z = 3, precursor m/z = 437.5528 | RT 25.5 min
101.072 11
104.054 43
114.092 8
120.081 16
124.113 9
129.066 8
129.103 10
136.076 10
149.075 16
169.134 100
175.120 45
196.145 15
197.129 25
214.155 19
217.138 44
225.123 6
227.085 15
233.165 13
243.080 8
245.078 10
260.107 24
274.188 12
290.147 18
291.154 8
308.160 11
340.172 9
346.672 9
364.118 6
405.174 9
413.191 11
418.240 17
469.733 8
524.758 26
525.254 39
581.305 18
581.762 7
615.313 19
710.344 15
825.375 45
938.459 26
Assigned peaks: {"175.120": "y1 +R", "290.147": "y2 +D", "418.240": "y3 +K", "581.305": "y4 +Y", "291.154": "y4++", "710.344": "y5 +E", "825.375": "y6 +D", "413.191": "y6++", "938.459": "y7 +I", "469.733": "y7++", "346.672": "y5-H2O++", "524.758": "y8-H2O++", "525.254": "y8-NH3++", "217.138": "a2", "245.078": "int(DE)", "260.107": "int(MQ)", "101.072": "imm(Q)", "104.054": "imm(M)", "136.076": "imm(Y)"}
Proposed sequence: LMQIDEYKDR
Confidence: confident, 99%
Could also be: none close
Modified residues: none
Theoretical neutral mass: 1309.6336 Da
Precursor mass error: +2.2 ppm
Explained intensity: 56%
Backbone bonds with an ion: 7 of 9
Measured neutral mass: 1309.637 Da

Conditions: enzyme=trypsin. The peptide ions were fragmented by HCD; the mass spectrometer was Q Exactive HF.